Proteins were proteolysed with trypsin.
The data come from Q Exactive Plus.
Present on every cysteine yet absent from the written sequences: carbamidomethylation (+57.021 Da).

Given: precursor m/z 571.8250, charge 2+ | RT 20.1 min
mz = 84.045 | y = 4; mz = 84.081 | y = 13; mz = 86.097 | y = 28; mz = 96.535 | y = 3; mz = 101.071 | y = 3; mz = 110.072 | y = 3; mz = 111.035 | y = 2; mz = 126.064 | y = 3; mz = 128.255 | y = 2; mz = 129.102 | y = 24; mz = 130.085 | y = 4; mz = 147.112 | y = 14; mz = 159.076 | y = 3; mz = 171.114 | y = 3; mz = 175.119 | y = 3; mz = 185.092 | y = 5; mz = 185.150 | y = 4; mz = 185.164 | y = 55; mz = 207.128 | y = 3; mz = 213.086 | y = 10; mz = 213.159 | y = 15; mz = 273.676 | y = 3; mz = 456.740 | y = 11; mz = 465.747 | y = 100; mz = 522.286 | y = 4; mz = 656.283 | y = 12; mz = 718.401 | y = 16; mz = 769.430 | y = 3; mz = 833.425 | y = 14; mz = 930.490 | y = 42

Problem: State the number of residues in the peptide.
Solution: 10 amino acid residues.

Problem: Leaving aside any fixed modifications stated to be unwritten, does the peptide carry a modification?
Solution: Modifications to report: none.

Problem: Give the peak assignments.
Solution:
147.112,y1
718.401,y6
833.425,y7
930.490,y8
465.747,y8++
522.286,y9++
213.159,b2
129.102,y1-H2O
130.085,y1-NH3
456.740,y8-H2O++
185.164,a2
185.092,internal PD-CO
213.086,internal PD
656.283,internal PDTENV
84.045,Imm-E-H2O
84.081,Imm-K-NH3
86.097,Imm-L/I

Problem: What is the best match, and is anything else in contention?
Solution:
#1 VLPDTENVKK - 99%